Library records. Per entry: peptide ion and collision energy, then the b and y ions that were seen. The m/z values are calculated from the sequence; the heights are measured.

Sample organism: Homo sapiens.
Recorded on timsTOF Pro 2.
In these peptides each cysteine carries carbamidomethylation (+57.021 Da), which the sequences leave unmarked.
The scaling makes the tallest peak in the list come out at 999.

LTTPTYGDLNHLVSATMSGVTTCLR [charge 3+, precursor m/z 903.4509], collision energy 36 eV
[375.202,649] (y6²⁺)
[413.239,76] (b4)
[448.234,261] (y3)
[549.281,255] (y4)
[607.296,433] (b11²⁺)
[642.308,865] (y12²⁺)
[650.329,585] (y5)
[663.838,496] (b12²⁺)
[677.350,134] (b6)
[713.372,687] (b13²⁺)
[749.397,375] (y6)
[756.888,668] (b14²⁺)
[792.407,649] (b15²⁺)
[806.419,808] (y7)
[842.931,566] (b16²⁺)
[849.399,83] (b8)
[893.451,999] (y8)
[908.451,344] (b17²⁺)
[930.477,356] (y17²⁺)
[951.967,229] (b18²⁺)
[980.478,318] (b19²⁺)
[1016.501,299] (y19²⁺)
[1024.491,70] (y9)
[1030.012,465] (b20²⁺)
[1080.536,395] (b21²⁺)
[1098.033,286] (y20²⁺)
[1125.539,407] (y10)
[1196.576,89] (y11)
[1197.083,611] (y22²⁺)
[1247.607,248] (y23²⁺)
[1283.608,395] (y12)
[1326.669,204] (b12)
[1382.677,325] (y13)
[1512.769,407] (b14)

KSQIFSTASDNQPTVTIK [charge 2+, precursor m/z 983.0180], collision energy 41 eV
[361.245,238] (y3)
[457.277,999] (b4)
[658.413,561] (y6)
[691.377,771] (b6)
[786.472,95] (y7)
[863.462,580] (b8)
[950.494,476] (b9)
[1179.564,999] (b11)
[1274.659,295] (y12)
[1361.691,95] (y13)

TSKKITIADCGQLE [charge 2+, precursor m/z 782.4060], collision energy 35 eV
[261.145,853] (y2)
[446.225,156] (y4)
[558.361,708] (b5)
[606.255,510] (y5)
[659.409,593] (b6)
[772.493,520] (b7)
[792.319,999] (y7)
[843.530,291] (b8)
[958.557,114] (b9)
[1247.630,270] (y11)
[1303.667,270] (b12)

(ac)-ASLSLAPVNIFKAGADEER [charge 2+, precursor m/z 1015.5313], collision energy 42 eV
[314.171,441] (b3)
[433.204,234] (y3)
[514.287,603] (b5)
[585.324,999] (b6)
[1022.490,90] (y9)
[1445.738,405] (y13)
[1516.775,198] (y14)
[1597.858,243] (b16)

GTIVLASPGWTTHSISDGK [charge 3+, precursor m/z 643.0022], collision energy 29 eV
[272.160,208] (b3)
[371.229,257] (b4)
[406.193,83] (y4)
[473.235,138] (y9²⁺)
[484.313,117] (b5)
[519.277,65] (y5)
[555.350,241] (b6)
[566.275,127] (y10²⁺)
[594.786,210] (y11²⁺)
[606.309,140] (y6)
[642.382,182] (b7)
[643.312,426] (y12²⁺)
[686.828,387] (y13²⁺)
[722.347,999] (y14²⁺)
[739.435,119] (b8)
[743.368,215] (y7)
[778.889,485] (y15²⁺)
[828.423,260] (y16²⁺)
[844.416,88] (y8)
[884.965,197] (y17²⁺)
[945.464,60] (y9)
[982.536,93] (b10)
[1131.543,135] (y10)
[1188.564,86] (y11)
[1285.617,166] (y12)
[1372.649,117] (y13)
[1443.686,57] (y14)

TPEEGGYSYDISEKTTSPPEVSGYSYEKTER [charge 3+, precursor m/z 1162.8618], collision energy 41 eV
[734.299,790] (b7)
[821.331,388] (b8)
[821.391,895] (y14²⁺)
[912.442,462] (y7)
[984.395,760] (b9)
[1194.582,999] (y21²⁺)

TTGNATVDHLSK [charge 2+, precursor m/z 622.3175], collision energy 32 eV
[203.103,999] (b2)
[234.145,186] (y2)
[347.229,442] (y3)
[484.288,398] (y4)
[546.252,274] (b6)
[599.315,230] (y5)
[698.383,389] (y6)
[760.347,230] (b8)
[799.431,787] (y7)
[870.468,884] (y8)
[897.406,654] (b9)
[984.511,433] (y9)
[1010.490,88] (b10)
[1041.532,716] (y10)
[1142.580,513] (y11)

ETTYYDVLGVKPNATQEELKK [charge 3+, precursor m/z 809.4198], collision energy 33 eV
[231.098,487] (b2)
[332.145,462] (b3)
[388.292,495] (y3)
[438.245,462] (y7²⁺)
[495.209,561] (b4)
[579.312,710] (y10²⁺)
[643.359,735] (y11²⁺)
[658.272,842] (b5)
[692.893,537] (y12²⁺)
[721.404,859] (y13²⁺)
[773.299,314] (b6)
[774.436,371] (y6)
[777.946,503] (y14²⁺)
[827.480,421] (y15²⁺)
[872.367,297] (b7)
[875.483,289] (y7)
[884.994,999] (y16²⁺)
[946.520,305] (y8)
[955.463,479] (b17²⁺)
[966.525,413] (y17²⁺)
[985.451,281] (b8)
[1048.057,908] (y18²⁺)
[1060.563,289] (y9)
[1076.526,264] (b19²⁺)
[1098.581,875] (y19²⁺)
[1140.573,561] (b20²⁺)
[1141.541,190] (b10)
[1149.105,198] (y20²⁺)
[1157.616,446] (y10)
[1269.636,248] (b11)

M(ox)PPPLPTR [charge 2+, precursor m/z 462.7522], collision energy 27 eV
[245.095,18] (b2)
[342.148,40] (b3)
[373.219,121] (y3)
[439.201,9] (b4)
[486.303,45] (y4)
[552.285,11] (b5)
[583.356,504] (y5)
[680.409,999] (y6)
[750.385,6] (b7)
[777.462,137] (y7)

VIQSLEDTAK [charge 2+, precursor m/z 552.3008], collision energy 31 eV
[218.150,190] (y2)
[319.198,104] (y3)
[341.218,307] (b3)
[428.250,94] (b4)
[434.225,198] (y4)
[541.334,124] (b5)
[563.267,371] (y5)
[676.351,116] (y6)
[763.383,524] (y7)
[891.442,999] (y8)
[957.489,141] (b9)
[1004.526,148] (y9)

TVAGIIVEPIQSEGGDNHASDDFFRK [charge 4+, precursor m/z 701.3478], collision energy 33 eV
[272.160,317] (b3)
[329.182,190] (b4)
[442.266,251] (b5)
[450.282,220] (y3)
[555.350,245] (b6)
[597.351,210] (y4)
[618.791,114] (y10²⁺)
[654.419,103] (b7)
[704.816,351] (y12²⁺)
[712.378,138] (y5)
[733.326,696] (y13²⁺)
[783.461,265] (b8)
[797.848,227] (y14²⁺)
[827.405,76] (y6)
[841.364,999] (y15²⁺)
[905.393,379] (y16²⁺)
[914.437,34] (y7)
[961.935,155] (y17²⁺)
[985.474,131] (y8)
[988.490,193] (b20²⁺)
[993.598,117] (b10)
[1010.461,96] (y18²⁺)
[1074.983,517] (y19²⁺)
[1122.533,114] (y9)
[1124.517,169] (y20²⁺)
[1181.059,265] (y21²⁺)
[1208.688,141] (b12)
[1237.601,183] (y22²⁺)
[1594.688,48] (y14)

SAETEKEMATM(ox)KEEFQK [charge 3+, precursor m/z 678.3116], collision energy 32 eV
[275.171,61] (y2)
[288.119,368] (b3)
[389.167,368] (b4)
[404.714,402] (y6²⁺)
[478.231,374] (y7²⁺)
[528.755,547] (y8²⁺)
[551.282,385] (y4)
[629.794,625] (y10²⁺)
[646.304,67] (b6)
[680.325,73] (y5)
[741.826,179] (b13²⁺)
[758.363,413] (y12²⁺)
[775.347,335] (b7)
[806.347,195] (b14²⁺)
[808.420,201] (y6)
[822.884,218] (y13²⁺)
[873.408,312] (y14²⁺)
[879.882,368] (b15²⁺)
[937.929,999] (y15²⁺)
[943.911,491] (b16²⁺)
[955.455,385] (y7)
[973.448,184] (y16²⁺)
[977.424,285] (b9)
[1056.503,67] (y8)
[1078.472,251] (b10)
[1258.581,123] (y10)

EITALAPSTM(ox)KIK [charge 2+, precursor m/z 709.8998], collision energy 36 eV
[243.134,353] (b2)
[344.182,240] (b3)
[415.219,779] (b4)
[528.303,426] (b5)
[535.327,201] (y4)
[599.340,460] (b6)
[723.407,348] (y6)
[820.460,999] (y7)
[891.497,333] (y8)
[1004.581,524] (y9)
[1031.508,201] (b10)
[1075.618,191] (y10)
[1176.666,313] (y11)
[1272.687,73] (b12)

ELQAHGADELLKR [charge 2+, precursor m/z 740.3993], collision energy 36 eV
[371.193,632] (b3)
[416.298,418] (y3)
[442.230,811] (b4)
[579.289,273] (b5)
[636.310,504] (b6)
[658.425,196] (y5)
[773.452,171] (y6)
[822.374,85] (b8)
[844.489,538] (y7)
[901.510,999] (y8)
[951.417,529] (b9)
[1038.569,478] (y9)
[1109.606,248] (y10)